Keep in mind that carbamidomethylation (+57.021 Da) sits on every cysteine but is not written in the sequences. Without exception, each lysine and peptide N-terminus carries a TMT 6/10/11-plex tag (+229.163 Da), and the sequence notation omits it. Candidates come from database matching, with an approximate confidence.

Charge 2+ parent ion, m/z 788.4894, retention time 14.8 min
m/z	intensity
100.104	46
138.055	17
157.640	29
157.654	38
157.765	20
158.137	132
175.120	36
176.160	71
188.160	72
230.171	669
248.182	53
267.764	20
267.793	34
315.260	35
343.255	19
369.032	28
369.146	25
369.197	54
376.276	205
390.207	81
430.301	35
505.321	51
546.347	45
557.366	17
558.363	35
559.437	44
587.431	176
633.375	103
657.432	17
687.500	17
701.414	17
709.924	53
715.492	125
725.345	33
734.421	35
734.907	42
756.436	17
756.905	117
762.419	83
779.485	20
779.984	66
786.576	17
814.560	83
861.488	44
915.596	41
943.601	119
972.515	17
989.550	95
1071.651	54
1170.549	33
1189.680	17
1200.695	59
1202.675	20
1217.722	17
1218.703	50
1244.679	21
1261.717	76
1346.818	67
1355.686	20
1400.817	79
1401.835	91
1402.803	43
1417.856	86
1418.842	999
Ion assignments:
mz,ion
230.171,cleaved tag
376.276,y1
505.321,y2
559.437,a1
587.431,b1
633.375,y3
687.500,a2
715.492,b2
762.419,y4
779.485,p-H2O^2+
779.984,p-NH3^2+
786.576,a3
814.560,b3
861.488,y5
943.601,b4
972.515,y6-NH3
989.550,y6
1071.651,b5
1200.695,b6
Candidate: KQVEQEK
P(correct): 0.99
Modifications: only the fixed ones | Explained intensity: 41% | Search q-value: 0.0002

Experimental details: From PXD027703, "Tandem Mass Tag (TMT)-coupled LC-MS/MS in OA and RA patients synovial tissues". Sample from Homo sapiens. The proteins had been digested by trypsin. Instrument = Q Exactive; fragmentation = HCD.